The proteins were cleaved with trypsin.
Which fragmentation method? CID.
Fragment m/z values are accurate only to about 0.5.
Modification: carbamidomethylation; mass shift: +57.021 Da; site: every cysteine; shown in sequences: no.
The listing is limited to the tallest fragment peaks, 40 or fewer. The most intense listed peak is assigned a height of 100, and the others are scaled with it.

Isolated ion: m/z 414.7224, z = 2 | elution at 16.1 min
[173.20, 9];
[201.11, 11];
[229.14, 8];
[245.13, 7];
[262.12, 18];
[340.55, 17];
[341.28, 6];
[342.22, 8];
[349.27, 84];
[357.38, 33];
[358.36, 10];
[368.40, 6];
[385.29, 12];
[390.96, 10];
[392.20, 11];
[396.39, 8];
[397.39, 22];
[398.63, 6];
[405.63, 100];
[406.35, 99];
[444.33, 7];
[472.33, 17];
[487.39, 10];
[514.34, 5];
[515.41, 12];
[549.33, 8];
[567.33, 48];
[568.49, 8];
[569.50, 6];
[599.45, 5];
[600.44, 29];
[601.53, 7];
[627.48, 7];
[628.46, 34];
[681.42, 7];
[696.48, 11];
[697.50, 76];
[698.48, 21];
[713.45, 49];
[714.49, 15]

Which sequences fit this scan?
- MPIRTNP (0.98)

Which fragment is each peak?
487.39 y4 | 600.44 y5 +I | 697.50 y6 +P | 349.27 y6++ | 229.14 b2 +MP | 342.22 b3 +I | 599.45 b5 +RT | 713.45 b6 +N | 357.38 b6++ | 696.48 b6-NH3 | 201.11 a2 | 405.63 precursor-H2O++ | 601.53 y5 isotope | 698.48 y6 isotope | 714.49 b6 isotope

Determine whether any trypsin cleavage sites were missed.
Yes, 1; the enzyme did not cut after R4.